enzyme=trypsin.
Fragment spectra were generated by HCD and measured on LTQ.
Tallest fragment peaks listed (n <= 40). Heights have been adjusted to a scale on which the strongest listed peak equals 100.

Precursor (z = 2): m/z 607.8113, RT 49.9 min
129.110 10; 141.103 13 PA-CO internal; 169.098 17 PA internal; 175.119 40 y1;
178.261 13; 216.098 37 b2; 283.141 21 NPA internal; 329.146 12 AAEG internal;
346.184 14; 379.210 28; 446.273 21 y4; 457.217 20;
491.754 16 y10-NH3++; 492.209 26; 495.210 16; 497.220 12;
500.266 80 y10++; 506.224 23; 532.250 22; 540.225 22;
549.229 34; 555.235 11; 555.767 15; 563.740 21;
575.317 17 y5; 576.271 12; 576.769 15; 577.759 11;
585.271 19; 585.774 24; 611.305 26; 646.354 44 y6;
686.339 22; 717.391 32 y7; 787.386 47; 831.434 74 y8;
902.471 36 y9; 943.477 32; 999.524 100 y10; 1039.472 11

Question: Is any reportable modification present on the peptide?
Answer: No, none to report.

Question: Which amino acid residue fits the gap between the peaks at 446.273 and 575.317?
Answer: The gap equals 129.044 and corresponds to glutamate (E), which has a residue mass of 129.043.

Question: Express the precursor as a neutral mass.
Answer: By the relation M = (m/z − 1.00728) × 2, M is 1213.608 Da.

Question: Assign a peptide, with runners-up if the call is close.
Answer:
1. TNPANAAEGTIR, 99%

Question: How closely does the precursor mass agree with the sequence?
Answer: Calculated m/z: 607.8098; error: +2.4 ppm.

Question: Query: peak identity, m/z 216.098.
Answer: It is b2 at m/z 216.098: the first 2 residues (TN), charge 1+.

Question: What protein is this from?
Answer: Nucleoside diphosphate kinase (ndk, Q2KA61), residues 93 to 104.